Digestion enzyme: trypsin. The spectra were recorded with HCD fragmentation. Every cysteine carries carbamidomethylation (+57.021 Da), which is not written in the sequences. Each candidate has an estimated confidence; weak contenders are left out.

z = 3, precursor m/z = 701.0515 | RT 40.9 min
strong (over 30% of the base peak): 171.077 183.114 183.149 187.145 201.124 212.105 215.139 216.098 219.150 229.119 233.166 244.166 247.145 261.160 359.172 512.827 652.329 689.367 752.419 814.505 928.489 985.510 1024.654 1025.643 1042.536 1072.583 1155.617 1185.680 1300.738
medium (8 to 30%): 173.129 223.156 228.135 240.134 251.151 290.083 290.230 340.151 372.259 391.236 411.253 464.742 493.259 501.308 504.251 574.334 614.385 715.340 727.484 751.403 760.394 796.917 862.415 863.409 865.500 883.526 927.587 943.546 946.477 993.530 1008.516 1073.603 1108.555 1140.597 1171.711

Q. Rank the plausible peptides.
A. TNPNFAGVEFPLSLIEKPK, 99%

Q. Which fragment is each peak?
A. 244.166: y2, 372.259: y3, 501.308: y4, 251.151: y4++, 614.385: y5, 727.484: y6, 814.505: y7, 927.587: y8, 1024.654: y9, 512.827: y9++, 1171.711: y10, 1300.738: y11, 216.098: b2
Further peaks fit a co-eluting peptide: FVLGGPAADAGLTGR (2+, m/z 701.38): 247.145: b2, 574.334: y6, 760.394: y8, 928.489: y10, 985.510: y11, 1042.536: y12, 1155.617: y13